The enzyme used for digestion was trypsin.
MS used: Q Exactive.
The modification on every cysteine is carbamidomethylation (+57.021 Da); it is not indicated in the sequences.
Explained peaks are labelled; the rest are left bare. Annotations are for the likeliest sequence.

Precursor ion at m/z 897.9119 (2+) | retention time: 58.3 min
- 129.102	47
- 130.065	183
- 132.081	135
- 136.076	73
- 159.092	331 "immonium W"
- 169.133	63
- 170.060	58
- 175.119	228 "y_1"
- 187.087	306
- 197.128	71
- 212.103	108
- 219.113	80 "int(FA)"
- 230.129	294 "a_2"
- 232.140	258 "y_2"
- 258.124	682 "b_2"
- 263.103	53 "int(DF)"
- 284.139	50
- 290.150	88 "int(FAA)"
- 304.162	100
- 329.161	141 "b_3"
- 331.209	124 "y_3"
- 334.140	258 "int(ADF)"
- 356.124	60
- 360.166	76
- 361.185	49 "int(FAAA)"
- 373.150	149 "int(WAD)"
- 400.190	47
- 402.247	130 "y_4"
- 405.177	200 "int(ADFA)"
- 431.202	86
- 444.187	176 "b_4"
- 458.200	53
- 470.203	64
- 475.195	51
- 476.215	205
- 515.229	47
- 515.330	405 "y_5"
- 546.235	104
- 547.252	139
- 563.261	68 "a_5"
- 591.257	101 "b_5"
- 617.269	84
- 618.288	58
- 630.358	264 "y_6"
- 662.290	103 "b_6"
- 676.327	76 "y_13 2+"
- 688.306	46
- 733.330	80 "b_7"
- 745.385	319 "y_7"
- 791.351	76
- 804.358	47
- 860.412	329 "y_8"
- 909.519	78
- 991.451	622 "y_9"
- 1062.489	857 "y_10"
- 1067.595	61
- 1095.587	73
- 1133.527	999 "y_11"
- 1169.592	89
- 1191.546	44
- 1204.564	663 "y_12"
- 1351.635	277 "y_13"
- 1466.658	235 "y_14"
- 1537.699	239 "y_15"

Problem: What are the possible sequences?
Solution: AWADFAAAMDDDLAVGR, 99%

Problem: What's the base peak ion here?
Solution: Identity of m/z 1133.527: y_11 - the last 11 residues (AAMDDDLAVGR), charge 1+.